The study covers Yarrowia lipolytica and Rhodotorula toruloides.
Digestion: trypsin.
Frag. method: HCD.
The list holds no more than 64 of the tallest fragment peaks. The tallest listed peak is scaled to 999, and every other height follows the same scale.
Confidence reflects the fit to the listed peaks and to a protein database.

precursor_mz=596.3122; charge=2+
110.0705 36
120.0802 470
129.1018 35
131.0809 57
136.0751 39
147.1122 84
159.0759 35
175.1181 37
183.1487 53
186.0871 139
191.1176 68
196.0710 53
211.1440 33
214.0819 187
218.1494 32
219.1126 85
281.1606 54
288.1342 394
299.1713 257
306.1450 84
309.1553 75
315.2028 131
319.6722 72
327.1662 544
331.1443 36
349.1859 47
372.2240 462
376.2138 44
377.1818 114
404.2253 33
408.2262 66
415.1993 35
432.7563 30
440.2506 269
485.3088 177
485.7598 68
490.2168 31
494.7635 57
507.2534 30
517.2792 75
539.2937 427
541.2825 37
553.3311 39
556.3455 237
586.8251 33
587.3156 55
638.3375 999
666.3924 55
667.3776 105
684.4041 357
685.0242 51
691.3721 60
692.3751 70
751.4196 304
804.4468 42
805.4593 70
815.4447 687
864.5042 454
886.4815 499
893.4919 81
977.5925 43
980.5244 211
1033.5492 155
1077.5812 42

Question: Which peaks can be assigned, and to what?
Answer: [(147.11, "y1+ +K"), (218.15, "y2+ +A"), (315.20, "y3+ +P"), (372.22, "y4+ +G"), (485.31, "y5+ +I"), (556.35, "y6+ +A"), (684.40, "y7+ +Q"), (815.44, "y8+ +M"), (408.23, "y8++"), (886.48, "y9+ +A"), (1033.55, "y10+ +F"), (517.28, "y10++"), (159.08, "b2+ +GT"), (306.15, "b3+ +F"), (377.18, "b4+ +A"), (129.10, "y1-H2O+"), (667.38, "y7-NH3+"), (288.13, "b3-H2O+"), (490.22, "b5-H2O+"), (131.08, "a2+"), (349.19, "a4+"), (191.12, "internal FA-CO"), (219.11, "internal FA"), (331.14, "internal AMQ"), (120.08, "imm. F")]

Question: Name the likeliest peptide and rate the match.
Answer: GTFAMQAIGPAK
Reliability: very strong, 99%

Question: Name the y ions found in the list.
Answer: y1, y2, y3, y4, y5, y6, y7, y8, y9 and y10.

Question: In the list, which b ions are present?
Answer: b2, b3 and b4.

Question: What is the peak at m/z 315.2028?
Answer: m/z 315.2028 is due to y3+, that is, the last 3 residues (PAK), charge 1+.